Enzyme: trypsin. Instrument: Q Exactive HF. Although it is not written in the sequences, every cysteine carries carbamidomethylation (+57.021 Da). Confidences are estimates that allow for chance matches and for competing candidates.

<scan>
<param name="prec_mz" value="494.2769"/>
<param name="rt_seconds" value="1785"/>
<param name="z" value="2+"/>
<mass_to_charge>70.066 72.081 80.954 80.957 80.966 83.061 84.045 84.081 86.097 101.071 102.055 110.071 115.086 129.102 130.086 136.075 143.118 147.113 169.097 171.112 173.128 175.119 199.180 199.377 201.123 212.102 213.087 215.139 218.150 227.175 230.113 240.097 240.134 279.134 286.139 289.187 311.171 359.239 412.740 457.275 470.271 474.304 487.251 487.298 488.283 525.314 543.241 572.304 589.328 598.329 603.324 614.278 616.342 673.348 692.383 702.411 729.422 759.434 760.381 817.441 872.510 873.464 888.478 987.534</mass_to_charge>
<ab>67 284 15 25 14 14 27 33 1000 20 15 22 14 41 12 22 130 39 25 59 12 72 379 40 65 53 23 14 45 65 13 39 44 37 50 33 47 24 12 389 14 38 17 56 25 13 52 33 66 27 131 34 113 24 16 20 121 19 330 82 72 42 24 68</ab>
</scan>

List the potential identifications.
VADLTGNVAK
Confidence: 0.99
Alternative assignments: -

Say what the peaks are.
86.10: imm L/I
72.08: imm V
143.12: a2
817.44: y8
589.33: y6
201.12: y2-NH3
171.11: b2
286.14: b3
218.15: y2
129.10: y1-H2O
147.11: y1
84.08: imm K-NH3
572.30: y6-NH3
488.28: y5
888.48: y9
702.41: y7
215.14: internal LT
130.09: y1-NH3

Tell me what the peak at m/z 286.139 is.
The peak at m/z 286.139 is b3: the first 3 residues (VAD), charge 1+.

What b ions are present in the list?
b2 and b3.

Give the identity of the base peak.
m/z 86.097 corresponds to imm L/I, i.e. the immonium ion of leucine or isoleucine.

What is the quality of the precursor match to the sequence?
Since the calculated m/z is 494.2771, the error works out to -0.4 ppm.